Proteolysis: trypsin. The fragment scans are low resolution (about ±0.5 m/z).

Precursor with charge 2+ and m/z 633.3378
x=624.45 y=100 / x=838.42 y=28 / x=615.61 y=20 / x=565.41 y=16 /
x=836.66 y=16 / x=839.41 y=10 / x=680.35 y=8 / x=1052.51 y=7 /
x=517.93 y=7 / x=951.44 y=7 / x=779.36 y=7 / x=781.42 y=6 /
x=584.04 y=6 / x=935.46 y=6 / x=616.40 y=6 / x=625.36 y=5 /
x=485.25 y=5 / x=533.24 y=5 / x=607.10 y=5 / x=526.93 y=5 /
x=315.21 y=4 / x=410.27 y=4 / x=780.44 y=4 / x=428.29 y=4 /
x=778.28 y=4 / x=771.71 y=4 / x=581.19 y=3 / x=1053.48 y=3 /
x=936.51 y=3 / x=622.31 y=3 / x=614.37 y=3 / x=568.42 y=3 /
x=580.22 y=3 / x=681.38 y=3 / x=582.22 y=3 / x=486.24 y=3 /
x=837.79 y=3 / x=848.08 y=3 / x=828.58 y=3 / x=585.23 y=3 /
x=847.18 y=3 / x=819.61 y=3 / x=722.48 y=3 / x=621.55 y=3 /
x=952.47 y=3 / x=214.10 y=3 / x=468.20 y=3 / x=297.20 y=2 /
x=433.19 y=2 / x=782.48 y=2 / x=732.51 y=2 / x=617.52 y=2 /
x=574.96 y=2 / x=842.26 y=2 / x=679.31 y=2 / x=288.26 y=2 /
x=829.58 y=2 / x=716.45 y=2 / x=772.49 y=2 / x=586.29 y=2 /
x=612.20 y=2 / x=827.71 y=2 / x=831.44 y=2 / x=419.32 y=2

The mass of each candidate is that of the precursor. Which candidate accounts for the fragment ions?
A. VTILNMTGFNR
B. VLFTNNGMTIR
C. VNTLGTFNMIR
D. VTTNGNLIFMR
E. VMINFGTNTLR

Answer: C
The b and y ions that match come to 5 for A, 5 for B, 16 for C, 3 for D and 3 for E.

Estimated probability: 0.99
Peak assignments: b2 214.10, y2 288.26, b3-H2O 297.20, b3 315.21, b4-H2O 410.27, y3 419.32, b4 428.29, b5-NH3 468.20, b5 485.25, y4 533.24, b6 586.29, precursor-H2O++ 624.45, y5 680.35, y5 isotope 681.38, b7-NH3 716.45, y6 781.42, y6 isotope 782.48, y7 838.42, y7 isotope 839.41, y8 951.44, y8 isotope 952.47, y9 1052.51, y9 isotope 1053.48